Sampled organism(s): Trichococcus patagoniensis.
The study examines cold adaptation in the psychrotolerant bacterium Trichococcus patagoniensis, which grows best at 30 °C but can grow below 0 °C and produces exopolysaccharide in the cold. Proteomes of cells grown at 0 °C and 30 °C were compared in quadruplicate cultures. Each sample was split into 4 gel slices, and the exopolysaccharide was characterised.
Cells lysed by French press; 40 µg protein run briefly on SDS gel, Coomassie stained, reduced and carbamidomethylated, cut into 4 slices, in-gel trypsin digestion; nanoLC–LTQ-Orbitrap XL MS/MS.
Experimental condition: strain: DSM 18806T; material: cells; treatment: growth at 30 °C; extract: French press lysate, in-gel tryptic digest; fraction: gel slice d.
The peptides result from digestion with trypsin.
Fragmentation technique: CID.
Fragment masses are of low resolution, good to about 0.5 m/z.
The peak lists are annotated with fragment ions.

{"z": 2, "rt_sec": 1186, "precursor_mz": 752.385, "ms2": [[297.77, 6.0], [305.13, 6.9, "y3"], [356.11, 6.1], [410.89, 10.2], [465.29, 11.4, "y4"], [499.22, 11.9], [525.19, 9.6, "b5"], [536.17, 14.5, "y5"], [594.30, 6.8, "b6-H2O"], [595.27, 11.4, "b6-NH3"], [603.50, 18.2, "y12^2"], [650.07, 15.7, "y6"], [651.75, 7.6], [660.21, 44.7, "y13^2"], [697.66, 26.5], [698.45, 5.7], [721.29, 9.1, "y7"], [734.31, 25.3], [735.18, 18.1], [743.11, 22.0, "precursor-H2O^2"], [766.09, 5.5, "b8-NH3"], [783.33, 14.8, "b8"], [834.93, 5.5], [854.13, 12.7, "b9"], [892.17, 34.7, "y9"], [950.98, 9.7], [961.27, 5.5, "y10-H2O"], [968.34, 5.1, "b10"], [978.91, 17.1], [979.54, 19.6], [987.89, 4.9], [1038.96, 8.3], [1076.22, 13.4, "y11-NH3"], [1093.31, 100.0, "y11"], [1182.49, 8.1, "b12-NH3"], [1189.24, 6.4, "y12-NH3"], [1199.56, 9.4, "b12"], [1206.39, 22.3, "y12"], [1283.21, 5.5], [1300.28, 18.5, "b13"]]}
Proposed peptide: AILINSGNANAC[+57.0215]TGK
Confidence in the match: near certain
Modifications: carbamidomethylation on C12; Matched intensity: 69%; Organism: Trichococcus patagoniensis